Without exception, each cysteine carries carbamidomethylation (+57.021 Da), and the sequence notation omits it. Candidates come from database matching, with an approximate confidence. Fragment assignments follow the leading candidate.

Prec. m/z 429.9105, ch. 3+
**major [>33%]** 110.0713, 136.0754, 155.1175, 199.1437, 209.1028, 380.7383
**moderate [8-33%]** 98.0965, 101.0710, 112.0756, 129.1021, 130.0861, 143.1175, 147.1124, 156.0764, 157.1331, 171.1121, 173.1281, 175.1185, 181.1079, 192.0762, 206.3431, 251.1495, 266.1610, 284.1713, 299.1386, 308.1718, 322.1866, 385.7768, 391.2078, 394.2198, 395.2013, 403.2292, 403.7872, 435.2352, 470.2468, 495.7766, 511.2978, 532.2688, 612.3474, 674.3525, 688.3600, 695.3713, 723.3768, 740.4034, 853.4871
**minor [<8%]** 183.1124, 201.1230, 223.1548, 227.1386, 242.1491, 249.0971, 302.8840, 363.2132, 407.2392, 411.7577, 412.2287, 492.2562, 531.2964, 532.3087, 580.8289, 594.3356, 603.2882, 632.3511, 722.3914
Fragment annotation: 147.1124: y1 +K; 284.1713: y2 +H; 412.2287: y3 +Q; 511.2978: y4 +V; 612.3474: y5 +T; 740.4034: y6 +Q; 853.4871: y7 +I; 495.7766: y8++ +H; 531.2964: y9++ +A; 580.8289: y10++ +V; 227.1386: b2 +[+26.0157]-TV; 435.2352: b4 +AH; 129.1021: y1-H2O; 130.0861: y1-NH3; 266.1610: y2-H2O; 394.2198: y3-H2O; 395.2013: y3-NH3; 594.3356: y5-H2O; 722.3914: y6-H2O; 723.3768: y6-NH3; 199.1437: a2; 407.2392: a4; 308.1718: int(VAH); 322.1866: int(AHI); 101.0710: imm. Q; 110.0713: imm. H
Leading candidate: [+26.0157]-TVAHIQTVQHK (good, 85%)
Modifications: an acetaldehyde adduct on the N-terminus
Precursor error: +0.1 ppm
Matched intensity: 46%
Backbone bonds with an ion: 10 of 10
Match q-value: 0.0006
Taxon: Mus musculus
Order not shown by the fragments: none

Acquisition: This sample is of Mus musculus origin. The sample: genotype: wild type; treatment: IgG control pull-down. The sample was digested using trypsin. For these measurements the instrument was Q Exactive and fragmentation was done by HCD.